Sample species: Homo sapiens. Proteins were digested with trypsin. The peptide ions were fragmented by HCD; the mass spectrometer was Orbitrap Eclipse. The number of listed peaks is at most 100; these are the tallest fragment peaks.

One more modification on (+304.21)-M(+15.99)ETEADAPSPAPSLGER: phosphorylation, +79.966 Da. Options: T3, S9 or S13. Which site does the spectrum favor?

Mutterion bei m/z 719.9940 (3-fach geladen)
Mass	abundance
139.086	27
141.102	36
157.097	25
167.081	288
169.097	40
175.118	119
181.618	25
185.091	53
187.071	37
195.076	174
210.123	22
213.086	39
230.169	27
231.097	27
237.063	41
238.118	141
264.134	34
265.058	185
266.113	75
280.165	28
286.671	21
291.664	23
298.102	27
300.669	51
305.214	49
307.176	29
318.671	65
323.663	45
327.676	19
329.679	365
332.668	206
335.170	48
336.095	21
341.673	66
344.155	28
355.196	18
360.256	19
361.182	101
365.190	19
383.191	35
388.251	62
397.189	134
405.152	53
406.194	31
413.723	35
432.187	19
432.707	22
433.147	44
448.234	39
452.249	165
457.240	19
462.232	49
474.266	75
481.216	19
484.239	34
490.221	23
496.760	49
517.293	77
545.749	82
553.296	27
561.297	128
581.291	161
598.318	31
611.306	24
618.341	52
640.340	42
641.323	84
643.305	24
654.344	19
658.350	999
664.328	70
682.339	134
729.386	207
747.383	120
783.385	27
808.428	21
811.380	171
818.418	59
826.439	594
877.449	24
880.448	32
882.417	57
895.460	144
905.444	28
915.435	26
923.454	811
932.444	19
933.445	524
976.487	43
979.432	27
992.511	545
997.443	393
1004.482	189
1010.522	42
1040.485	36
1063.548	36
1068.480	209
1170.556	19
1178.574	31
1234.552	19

It is S9, and not S13, that fits y6(2+) at 329.679, y6 at 658.350 and y8 at 826.439. Modification at S9 explains b4 at 811.380, b6 at 997.443 and b7 at 1068.480; modification at T3 does not. It is on S9, making the peptide (+304.21)-M(+15.99)ETEADAPS(+79.97)PAPSLGER.

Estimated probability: 99%
Fragment assignments: 141.102 is AP-CO internal, 157.097 is PS-CO internal, 167.081 is PS-H2O internal, 169.097 is AP internal, 175.118 is y1, 185.091 is PS internal, 187.071 is AD internal, 213.086 is ET-H2O internal, 231.097 is ET internal, 237.063 is PS(+79.97)-CO internal, 265.058 is PS(+79.97) internal, 305.214 is intact tag, 329.679 is y6(2+), 336.095 is APS(+79.97) internal, 344.155 is y3-NH3, 355.196 is PSLG internal, 361.182 is y3, 413.723 is y8(2+), 433.147 is APS(+79.97)P internal, 448.234 is y9-H3PO4(2+), 452.249 is b1, 457.240 is y4-NH3, 474.266 is y4, 484.239 is PSLGE internal, 496.760 is y10-H3PO4(2+), 517.293 is b2-CH4SO, 545.749 is y10(2+), 553.296 is a2, 561.297 is y5, 581.291 is b2, 618.341 is b3-CH4SO, 640.340 is y6-H2O, 641.323 is y6-NH3, 654.344 is a3, 658.350 is y6, 664.328 is b3-H2O, 682.339 is b3, 729.386 is y7, 747.383 is b4-CH4SO, 783.385 is a4, 808.428 is y8-H2O, 811.380 is b4, 818.418 is b5-CH4SO, 826.439 is y8, 882.417 is b5, 895.460 is y9-H3PO4, 933.445 is b6-CH4SO, 979.432 is b6-H2O, 992.511 is y10-H3PO4, 997.443 is b6, 1004.482 is b7-CH4SO, 1040.485 is a7, 1063.548 is y11-H3PO4, 1068.480 is b7, 1178.574 is y12-H3PO4, 1234.552 is b9-H3PO4